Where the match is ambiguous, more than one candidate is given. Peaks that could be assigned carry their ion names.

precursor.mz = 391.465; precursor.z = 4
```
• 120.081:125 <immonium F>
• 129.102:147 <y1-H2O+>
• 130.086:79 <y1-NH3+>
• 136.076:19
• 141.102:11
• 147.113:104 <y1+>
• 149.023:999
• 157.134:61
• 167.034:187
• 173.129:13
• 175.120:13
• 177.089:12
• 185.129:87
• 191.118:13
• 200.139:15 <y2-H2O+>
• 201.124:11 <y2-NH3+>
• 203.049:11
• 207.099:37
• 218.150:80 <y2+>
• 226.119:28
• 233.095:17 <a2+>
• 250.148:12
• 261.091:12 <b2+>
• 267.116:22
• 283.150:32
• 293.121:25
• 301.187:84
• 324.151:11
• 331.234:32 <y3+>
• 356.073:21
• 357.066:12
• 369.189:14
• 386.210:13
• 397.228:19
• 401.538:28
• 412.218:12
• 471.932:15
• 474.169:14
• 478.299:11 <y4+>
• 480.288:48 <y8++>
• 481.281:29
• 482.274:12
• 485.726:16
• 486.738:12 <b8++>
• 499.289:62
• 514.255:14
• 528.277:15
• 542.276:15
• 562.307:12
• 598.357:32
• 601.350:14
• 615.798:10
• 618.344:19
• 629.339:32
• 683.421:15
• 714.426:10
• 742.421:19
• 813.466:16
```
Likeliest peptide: METNKPRDLFIAK, probability 0.99
Formula: C69H115N19O20S
Backbone bonds with an ion: 7 of 12
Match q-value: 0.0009
From protein: ATP-dependent RNA helicase DHX29 (Dhx29, Q6PGC1)
Residues: 480-492
Taxon: Mus musculus
Order taken from the database: M1-E2, T3-K5, P6-D8

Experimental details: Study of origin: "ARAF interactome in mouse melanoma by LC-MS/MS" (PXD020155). Source organism: Mus musculus. Sample details: strain: NRAS-mutated mouse melanoma cells; material: cultured melanoma cells; medium: HAM F-12 with 10% fetal bovine serum; extract: anti-ARAF immunoprecipitation, on-bead tryptic digest. The enzyme used for digestion was trypsin. Instrument: Q Exactive HF-X; fragmentation: HCD.